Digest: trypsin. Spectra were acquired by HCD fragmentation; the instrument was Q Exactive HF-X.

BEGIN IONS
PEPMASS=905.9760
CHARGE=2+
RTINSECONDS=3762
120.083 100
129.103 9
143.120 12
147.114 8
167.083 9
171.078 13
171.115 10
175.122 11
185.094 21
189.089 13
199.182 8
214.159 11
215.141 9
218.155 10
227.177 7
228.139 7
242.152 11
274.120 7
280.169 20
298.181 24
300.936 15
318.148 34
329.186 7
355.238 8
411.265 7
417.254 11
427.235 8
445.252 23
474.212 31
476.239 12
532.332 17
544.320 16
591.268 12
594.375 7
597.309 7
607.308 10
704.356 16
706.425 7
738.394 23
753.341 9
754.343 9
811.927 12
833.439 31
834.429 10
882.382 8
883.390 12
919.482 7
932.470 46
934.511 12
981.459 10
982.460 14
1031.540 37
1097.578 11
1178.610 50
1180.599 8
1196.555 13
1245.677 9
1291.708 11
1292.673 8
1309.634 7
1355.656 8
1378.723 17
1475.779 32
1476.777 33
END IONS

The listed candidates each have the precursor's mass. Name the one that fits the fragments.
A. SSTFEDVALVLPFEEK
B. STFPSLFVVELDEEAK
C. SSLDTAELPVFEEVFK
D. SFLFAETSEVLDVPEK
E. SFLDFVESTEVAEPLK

The peptide is STFPSLFVVELDEEAK (B). Matches among the b and y ions: 1 for A, 12 for B, 1 for C, 1 for D and 1 for E.

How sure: high, 99%
Fragment assignments:
120.083	imm. F
129.103	y1-H2O
147.114	y1
167.083	PS-H2O internal
171.078	b2-H2O
185.094	PS internal
189.089	b2
218.155	y2
280.169	PSL-H2O internal
298.181	PSL internal
318.148	b3-H2O
329.186	y3-H2O
445.252	FPSL internal
476.239	y4
544.320	PSLFV internal
591.268	y5
704.356	y6
738.394	y13++
811.927	y14++
932.470	y8
1031.540	y9
1178.610	y10
1378.723	y12
1475.779	y13
1476.777	y13 isotope